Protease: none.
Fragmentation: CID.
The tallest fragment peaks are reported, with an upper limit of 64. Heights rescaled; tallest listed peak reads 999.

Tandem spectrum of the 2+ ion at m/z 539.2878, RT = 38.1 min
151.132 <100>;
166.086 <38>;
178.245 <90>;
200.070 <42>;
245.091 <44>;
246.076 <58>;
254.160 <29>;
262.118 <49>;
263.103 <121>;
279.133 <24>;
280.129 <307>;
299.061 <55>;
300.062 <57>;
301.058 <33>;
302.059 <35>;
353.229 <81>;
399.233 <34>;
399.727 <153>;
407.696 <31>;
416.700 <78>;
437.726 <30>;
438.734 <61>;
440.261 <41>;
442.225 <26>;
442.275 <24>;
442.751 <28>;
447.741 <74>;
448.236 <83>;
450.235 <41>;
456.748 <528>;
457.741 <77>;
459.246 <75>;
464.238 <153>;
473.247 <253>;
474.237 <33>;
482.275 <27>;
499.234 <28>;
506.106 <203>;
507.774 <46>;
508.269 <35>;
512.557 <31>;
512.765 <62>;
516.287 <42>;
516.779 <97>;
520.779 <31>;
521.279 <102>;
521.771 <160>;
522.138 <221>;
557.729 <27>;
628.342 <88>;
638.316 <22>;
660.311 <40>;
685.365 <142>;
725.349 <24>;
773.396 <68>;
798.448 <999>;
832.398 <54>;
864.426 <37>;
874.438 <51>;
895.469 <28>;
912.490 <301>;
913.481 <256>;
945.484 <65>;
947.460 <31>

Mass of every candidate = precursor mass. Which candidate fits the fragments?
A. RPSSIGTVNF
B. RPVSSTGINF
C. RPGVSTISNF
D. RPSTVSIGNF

B
b and y ions with a match: 7 for A, 14 for B, 7 for C and 9 for D.

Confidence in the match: very strong
Peak annotations: 166.086 y1; 254.160 b2; 262.118 y2-H2O; 263.103 y2-NH3; 280.129 y2; 353.229 b3; 399.727 b8++; 440.261 b4; 447.741 b9-H2O++; 448.236 b9-NH3++; 450.235 y4; 456.748 b9++; 628.342 b6; 638.316 y6; 685.365 b7; 725.349 y7; 798.448 b8; 895.469 b9-NH3; 912.490 b9